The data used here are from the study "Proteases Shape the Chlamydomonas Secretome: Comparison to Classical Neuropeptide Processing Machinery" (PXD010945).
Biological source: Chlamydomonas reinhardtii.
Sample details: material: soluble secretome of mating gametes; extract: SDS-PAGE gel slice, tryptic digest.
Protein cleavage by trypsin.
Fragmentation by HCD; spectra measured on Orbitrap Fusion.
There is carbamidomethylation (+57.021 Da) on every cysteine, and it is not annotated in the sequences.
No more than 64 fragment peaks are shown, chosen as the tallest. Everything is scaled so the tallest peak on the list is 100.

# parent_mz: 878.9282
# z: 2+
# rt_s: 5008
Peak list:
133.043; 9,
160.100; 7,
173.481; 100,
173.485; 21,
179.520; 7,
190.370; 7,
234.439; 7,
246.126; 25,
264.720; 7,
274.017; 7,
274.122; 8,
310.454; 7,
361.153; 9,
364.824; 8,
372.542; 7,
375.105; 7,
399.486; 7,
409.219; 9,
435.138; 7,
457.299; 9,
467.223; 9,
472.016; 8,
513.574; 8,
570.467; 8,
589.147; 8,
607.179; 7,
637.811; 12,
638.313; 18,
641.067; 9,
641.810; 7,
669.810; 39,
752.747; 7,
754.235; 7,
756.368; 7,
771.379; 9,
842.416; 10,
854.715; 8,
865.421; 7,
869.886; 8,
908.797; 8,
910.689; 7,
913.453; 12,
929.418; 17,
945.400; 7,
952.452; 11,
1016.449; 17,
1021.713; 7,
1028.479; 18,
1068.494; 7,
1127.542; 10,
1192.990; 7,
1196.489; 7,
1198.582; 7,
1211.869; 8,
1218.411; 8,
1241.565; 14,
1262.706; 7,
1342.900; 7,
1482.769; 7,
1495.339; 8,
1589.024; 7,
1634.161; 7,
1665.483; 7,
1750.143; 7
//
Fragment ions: {"409.219": "y3 +YAR", "771.379": "y6 +QAY", "842.416": "y7 +A", "913.453": "y8 +A", "1028.479": "y9 +D", "1127.542": "y10 +V", "1198.582": "y11 +A"}
Peptide matches:
- VSIGSDAVDAAQAYYAR [90%]
Modifications: none
Mass error: -0.5 ppm
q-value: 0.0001
From protein: Uncharacterized protein (CHLRE_11g481500v5, A0A2K3D8R8)
Protein positions: 295-311
Measured neutral mass: 1755.842 Da
Order taken from the database: V1-D6, Q12-Y14, Y15-R17